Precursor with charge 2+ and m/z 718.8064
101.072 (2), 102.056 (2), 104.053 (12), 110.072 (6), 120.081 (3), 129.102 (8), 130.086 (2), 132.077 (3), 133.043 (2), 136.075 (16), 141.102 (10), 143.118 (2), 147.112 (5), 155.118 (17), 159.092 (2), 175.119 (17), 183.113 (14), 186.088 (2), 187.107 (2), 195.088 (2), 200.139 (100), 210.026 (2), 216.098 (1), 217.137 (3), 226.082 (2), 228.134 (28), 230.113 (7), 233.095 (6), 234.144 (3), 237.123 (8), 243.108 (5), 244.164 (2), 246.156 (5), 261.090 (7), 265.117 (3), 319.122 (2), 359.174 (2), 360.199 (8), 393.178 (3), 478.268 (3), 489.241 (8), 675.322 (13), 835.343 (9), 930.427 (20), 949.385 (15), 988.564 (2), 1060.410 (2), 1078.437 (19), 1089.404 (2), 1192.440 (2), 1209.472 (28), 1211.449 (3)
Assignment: NIMENC[Carbamidomethyl]WENAR
Confidence: confident
Molecular formula: C58H89N19O20S2; Mass error: +0.7 ppm; Bonds covered: 9 of 10; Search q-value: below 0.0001; Observed mass: 1435.598 Da; Stretches of unproven order: N1-I2
Ion assignments: 175.119 [y1+], 246.156 [y2+], 360.199 [y3+], 489.241 [y4+], 675.322 [y5+], 835.343 [y6+], 949.385 [y7+], 1078.437 [y8+], 1209.472 [y9+], 228.134 [b2+], 359.174 [b3+], 1192.440 [y9-NH3+], 200.139 [a2+], 186.088 [NA internal], 233.095 [ME-CO internal], 261.090 [ME internal], 102.056 [immonium E], 104.053 [immonium M], 133.043 [immonium C(cam)], 159.092 [immonium W]

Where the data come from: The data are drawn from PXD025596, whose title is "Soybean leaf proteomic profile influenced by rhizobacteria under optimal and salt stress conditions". organism=Glycine max. Recorded for this sample: material: leaf; setting: growth chamber, vermiculite; time: 28 days after planting. Digested with trypsin. The instrument used was Q Exactive HF.